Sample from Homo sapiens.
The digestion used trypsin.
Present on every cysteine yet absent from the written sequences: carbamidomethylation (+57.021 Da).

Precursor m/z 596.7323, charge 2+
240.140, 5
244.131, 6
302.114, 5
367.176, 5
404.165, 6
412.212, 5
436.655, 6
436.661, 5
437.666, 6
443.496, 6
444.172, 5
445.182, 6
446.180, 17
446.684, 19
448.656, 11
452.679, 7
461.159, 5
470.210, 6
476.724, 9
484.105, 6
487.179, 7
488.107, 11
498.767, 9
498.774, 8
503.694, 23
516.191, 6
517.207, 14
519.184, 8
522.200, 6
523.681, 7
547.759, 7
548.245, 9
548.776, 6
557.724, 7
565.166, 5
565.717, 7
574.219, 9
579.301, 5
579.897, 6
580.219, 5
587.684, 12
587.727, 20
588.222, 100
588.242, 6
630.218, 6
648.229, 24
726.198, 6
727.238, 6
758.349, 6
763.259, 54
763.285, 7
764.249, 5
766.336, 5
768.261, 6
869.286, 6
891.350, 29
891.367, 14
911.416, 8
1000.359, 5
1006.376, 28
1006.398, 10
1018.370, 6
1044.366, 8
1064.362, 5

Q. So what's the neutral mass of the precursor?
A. A neutral mass of 1191.450 Da follows from (m/z − 1.00728) × 2.

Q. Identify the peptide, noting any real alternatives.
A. WDKDEY(ph)EK 0.99

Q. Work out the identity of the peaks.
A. int(DK) = 244.131 | b2 = 302.114 | y6-17^2 = 437.666 | y6^2 = 446.180 | y6^2+i = 446.684 | int(DEY(ph)) = 488.107 | y7^2 = 503.694 | y3 = 519.184 | b7^2 = 523.681 | parent-18^2 = 587.727 | parent-17^2 = 588.222 | y4-18 = 630.218 | y4 = 648.229 | y5 = 763.259 | y6 = 891.350 | y7 = 1006.376

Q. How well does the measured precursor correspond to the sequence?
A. The theoretical value, m/z 596.7315, yields a relative error of +1.3 ppm.

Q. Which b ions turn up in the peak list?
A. b2 and b7.